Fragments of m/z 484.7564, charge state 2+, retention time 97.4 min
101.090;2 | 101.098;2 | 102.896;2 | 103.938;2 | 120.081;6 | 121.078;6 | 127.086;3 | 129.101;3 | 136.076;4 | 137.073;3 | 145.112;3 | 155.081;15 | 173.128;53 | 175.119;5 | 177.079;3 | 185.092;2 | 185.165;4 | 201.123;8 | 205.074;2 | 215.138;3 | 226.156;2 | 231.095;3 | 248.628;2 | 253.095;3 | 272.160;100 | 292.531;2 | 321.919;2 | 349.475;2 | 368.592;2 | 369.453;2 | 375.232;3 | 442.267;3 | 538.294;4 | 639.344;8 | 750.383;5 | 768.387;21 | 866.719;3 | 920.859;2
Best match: SIETYLSR [firm, 99%]
Modifications: none; Mass error: +0.8 ppm; Share of listed intensity explained: 37%; Cleavages seen: 5 of 7; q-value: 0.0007; Precursor neutral mass: 967.498 Da; Residues the ladder does not order: S1-I2, L6-S7
Interpreted peaks: 136.076 Imm-Y; 173.128 a2+; 175.119 y1+; 201.123 b2+; 375.232 y3+; 538.294 y4+; 639.344 y5+; 750.383 y6-H2O+; 768.387 y6+

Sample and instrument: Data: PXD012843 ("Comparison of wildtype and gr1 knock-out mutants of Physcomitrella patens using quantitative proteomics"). The sample material stems from Physcomitrium patens. 15N metabolic labelling of protonema, mill homogenisation, SDS extraction, FASP tryptic digestion; nanoLC C18 50 cm gradient on Q Exactive Plus, positive mode, top-12 HCD data-dependent acquisition. Recorded for this sample: material: protonema; treatment: high light; time: 1 h; mixed genotypes: wild type background (plastid roGFP2 sensor line) and gr1 knockout. The protein sample was treated with trypsin for digestion. Peptides were fragmented with HCD.